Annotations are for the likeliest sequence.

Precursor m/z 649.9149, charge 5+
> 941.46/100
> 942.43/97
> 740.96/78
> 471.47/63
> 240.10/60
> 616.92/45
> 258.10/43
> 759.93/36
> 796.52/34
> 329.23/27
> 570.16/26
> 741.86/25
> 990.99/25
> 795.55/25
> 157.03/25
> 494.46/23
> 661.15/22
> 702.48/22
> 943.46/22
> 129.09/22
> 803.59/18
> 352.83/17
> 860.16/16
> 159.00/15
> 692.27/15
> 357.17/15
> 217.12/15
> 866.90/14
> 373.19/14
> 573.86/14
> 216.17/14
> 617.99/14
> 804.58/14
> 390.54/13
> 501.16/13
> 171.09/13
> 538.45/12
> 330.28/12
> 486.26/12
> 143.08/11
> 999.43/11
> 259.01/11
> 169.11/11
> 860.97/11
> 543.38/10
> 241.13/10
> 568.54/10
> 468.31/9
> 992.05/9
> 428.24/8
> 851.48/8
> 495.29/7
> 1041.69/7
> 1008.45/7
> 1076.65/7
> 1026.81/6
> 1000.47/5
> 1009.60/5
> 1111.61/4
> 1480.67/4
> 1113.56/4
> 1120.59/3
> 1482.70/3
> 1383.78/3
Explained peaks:
795.55: y7
1383.78: y13
692.27: y13++
1480.67: y14
740.96: y14++
990.99: y18++
661.15: y18+++
1041.69: y19++
1120.59: y21++
468.31: b9++
129.09: y1-H2O
1111.61: y21-H2O++
Peptide matches:
#1 QHGVNVSVNASATPFQQPSGYGSHGYNTGRK, 0.90
Mods: none; Formula: C139H209N45O46; Monoisotopic mass: 3244.5398 Da; Mass error: -0.5 ppm; Observed mass: 3244.538 Da

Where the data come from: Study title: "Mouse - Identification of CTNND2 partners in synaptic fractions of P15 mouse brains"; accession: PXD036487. The sample is from Mus musculus. Sample details: strain: Swiss; material: brain synaptic membrane fraction; time: postnatal day 15. Digestion was done with trypsin. The peptide ions were fragmented by HCD; the mass spectrometer was Orbitrap Fusion. The fragment scans are low resolution (about ±0.5 m/z).